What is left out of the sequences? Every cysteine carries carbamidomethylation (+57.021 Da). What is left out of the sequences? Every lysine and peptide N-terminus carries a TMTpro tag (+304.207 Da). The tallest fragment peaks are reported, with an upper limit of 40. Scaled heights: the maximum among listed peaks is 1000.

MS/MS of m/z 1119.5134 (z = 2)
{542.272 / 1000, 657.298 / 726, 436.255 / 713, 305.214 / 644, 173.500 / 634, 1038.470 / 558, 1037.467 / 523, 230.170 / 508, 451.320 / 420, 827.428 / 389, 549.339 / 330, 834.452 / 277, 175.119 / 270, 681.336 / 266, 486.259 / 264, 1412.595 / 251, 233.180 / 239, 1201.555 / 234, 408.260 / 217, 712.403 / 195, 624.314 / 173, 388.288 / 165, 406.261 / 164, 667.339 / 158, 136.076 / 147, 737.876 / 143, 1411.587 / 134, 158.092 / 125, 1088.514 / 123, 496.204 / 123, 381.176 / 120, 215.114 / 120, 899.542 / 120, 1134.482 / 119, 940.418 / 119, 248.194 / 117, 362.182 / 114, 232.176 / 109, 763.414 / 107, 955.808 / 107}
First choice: MLYDMENPPADDYFGR (confidence 99%)
Elemental formula: C93[13C]7H145N21[15N]2O31S2; Monoisotopic mass: 2237.0094 Da; Mass error: +1.3 ppm; Explained intensity: 61%; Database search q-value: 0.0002; From protein: Lipoma-preferred partner homolog (Lpp, Q5XI07); Taxon: Rattus norvegicus; Precursor neutral mass: 2237.012 Da; Stretches of unproven order: M5-N7, P9-D11, Y13-G15
Matched peaks:
y1: 175.119
y4: 542.272
y5: 657.298
y8: 940.418
y9: 1037.467
y12: 1411.587
b1: 436.255
b2: 549.339
b3: 712.403
b4: 827.428
b7: 1201.555
y1-17: 158.092
y2-17: 215.114
y3-17: 362.182
y10-17: 1134.482
a1: 408.260
internal PPAD: 381.176
internal PPADD: 496.204
immonium Y: 136.076
whole tag: 305.214
y9 M+1: 1038.470

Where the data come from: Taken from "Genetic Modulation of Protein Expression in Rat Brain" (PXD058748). The sample analysed here came from Rattus norvegicus. Sample conditions: material: whole brain. Proteolysis was carried out with trypsin. MS2 spectra: HCD, acquired on Orbitrap Fusion.